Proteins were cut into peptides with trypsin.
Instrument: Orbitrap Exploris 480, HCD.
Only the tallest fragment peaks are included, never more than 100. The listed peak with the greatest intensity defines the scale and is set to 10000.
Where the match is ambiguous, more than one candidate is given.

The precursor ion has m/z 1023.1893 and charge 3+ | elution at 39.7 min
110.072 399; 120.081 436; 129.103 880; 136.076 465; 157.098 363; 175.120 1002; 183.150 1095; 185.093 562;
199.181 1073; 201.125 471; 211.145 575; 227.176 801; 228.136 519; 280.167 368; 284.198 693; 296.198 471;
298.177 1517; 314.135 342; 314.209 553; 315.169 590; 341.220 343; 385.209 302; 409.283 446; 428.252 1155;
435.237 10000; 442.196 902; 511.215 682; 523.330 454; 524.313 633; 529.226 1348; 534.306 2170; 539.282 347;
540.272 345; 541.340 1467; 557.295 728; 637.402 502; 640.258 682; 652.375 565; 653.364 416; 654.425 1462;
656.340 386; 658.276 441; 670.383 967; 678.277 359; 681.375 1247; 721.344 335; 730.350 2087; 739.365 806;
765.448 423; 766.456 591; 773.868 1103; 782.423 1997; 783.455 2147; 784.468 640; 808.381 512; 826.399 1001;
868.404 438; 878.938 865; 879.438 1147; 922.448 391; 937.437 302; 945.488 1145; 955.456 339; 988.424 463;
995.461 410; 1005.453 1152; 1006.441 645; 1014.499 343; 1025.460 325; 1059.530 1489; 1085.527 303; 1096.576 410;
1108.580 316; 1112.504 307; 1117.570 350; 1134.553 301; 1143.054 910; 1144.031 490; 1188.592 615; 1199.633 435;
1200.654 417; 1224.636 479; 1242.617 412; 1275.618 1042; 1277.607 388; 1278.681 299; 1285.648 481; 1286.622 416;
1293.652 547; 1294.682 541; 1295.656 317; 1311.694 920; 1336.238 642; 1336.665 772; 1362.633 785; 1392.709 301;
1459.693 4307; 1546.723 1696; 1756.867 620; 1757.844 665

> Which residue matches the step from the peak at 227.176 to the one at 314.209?
Observed difference: 87.033. Matching residue: serine (S). Residue mass: 87.032.

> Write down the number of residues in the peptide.
Length: 27 residues.

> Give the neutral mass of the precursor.
The m/z less the proton mass (1.00728), all multiplied by 3, is 3066.546 Da.

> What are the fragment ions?
y1 (175.120) | y3 (435.237) | y4 (534.306) | y5 (681.375) | y6 (782.423) | y7 (945.488) | y8 (1059.530) | y10 (1275.618) | y11 (1362.633) | y12 (1459.693) | y12++ (730.350) | y13 (1546.723) | y13++ (773.868) | y15 (1756.867) | y15++ (878.938) | y16++ (922.448) | y20++ (1143.054) | b2 (227.176) | b3 (314.209) | b5 (541.340) | b6 (654.425) | b7 (783.455) | b12 (1311.694) | y12-H2O++ (721.344) | y19-H2O++ (1085.527) | b3-H2O (296.198) | b4-H2O (409.283) | b5-H2O (523.330) | b5-NH3 (524.313) | b6-NH3 (637.402) | b7-H2O (765.448) | a2 (199.181) | internal-PS-CO (157.098) | internal-PI-CO (183.150) | internal-PS (185.093) | internal-IS (201.125) | internal-PI (211.145) | internal-LN (228.136) | internal-SPI-H2O (280.167) | internal-SPI (298.177) | internal-EPS (314.135) | internal-SLN (315.169) | internal-LNI (341.220) | internal-SPIS (385.209) | internal-ISLN (428.252) | internal-PSEQ (442.196) | internal-PSEQS (529.226) | internal-PSSENY (678.277) | immonium F (120.081) | immonium Y (136.076) | y15++ M+1 (879.438)

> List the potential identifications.
IISLNIEPSEQSPISPSSENYTFVPYR (confidence 99%)

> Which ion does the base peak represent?
At m/z 435.237: y3, corresponding to the last 3 residues (PYR), charge 1+.

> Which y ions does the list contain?
y1, y3, y4, y5, y6, y7, y8, y10, y11, y12, y13, y15, y16 and y20.

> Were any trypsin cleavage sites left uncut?
There are none.